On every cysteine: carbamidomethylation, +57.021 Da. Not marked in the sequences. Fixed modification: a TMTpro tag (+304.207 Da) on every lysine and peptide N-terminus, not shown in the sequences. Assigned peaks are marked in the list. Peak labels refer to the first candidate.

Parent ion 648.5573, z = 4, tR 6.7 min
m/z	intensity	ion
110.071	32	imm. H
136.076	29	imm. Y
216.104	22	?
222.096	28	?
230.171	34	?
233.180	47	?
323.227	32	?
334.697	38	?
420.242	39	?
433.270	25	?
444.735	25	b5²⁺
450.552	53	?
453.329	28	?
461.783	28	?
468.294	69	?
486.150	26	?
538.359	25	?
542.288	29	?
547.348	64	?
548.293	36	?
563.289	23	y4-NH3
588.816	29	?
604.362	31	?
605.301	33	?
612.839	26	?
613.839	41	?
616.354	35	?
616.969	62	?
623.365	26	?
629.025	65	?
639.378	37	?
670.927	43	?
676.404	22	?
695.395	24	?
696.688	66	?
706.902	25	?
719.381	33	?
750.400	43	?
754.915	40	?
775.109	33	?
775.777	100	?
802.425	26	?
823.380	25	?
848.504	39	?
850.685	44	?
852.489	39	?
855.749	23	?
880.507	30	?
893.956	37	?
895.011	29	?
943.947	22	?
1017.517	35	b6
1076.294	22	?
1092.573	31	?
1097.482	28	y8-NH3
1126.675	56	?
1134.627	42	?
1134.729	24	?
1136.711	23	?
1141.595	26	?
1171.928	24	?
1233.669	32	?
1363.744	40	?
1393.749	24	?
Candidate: TVHDMEQFGQQQYDIYER
Assignment confidence: 60%
Neutral mass: 2590.200 Da

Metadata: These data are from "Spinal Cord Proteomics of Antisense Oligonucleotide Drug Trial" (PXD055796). The sample material stems from Homo sapiens. Experimental condition: run type: fraction series; material: spinal cord tissue; extract: high-pH reversed-phase peptide fraction; fraction: 49. The proteins were cleaved with trypsin. Measured on Orbitrap Astral (HCD).